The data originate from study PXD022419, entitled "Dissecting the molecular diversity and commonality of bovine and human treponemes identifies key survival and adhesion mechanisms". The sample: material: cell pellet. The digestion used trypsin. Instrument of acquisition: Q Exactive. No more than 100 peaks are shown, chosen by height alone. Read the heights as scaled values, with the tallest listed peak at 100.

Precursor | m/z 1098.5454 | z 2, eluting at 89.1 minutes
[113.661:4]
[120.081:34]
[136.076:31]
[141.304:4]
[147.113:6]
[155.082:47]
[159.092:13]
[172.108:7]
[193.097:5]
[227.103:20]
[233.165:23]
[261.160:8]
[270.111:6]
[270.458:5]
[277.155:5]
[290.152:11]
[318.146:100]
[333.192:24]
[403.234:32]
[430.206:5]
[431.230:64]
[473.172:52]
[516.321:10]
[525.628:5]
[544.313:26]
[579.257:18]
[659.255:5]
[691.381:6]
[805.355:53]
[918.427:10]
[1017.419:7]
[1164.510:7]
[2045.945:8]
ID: FLPGYLLVEMDLPEMDWK, probability 90%
Mods: none | Calculated mass: 2195.0683 Da | Precursor mass error: +3.6 ppm | Matched intensity: 71% | Cleavages seen: 7 of 17 | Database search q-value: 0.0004 | Residues the ladder does not order: F1-L2, P3-L6, L7-E9, M10-L12, P13-E14, M15-D16
Matched peaks: imm. F = 120.081; imm. Y = 136.076; y1 = 147.113; imm. W = 159.092; a2 = 233.165; b2 = 261.160; int PGY = 318.146; y2 = 333.192; y3-H2O = 430.206; int LPGY = 431.230; int PEMD = 473.172; int PGYLL = 544.313; y4 = 579.257; b6 = 691.381; y6 = 805.355; y9 = 1164.510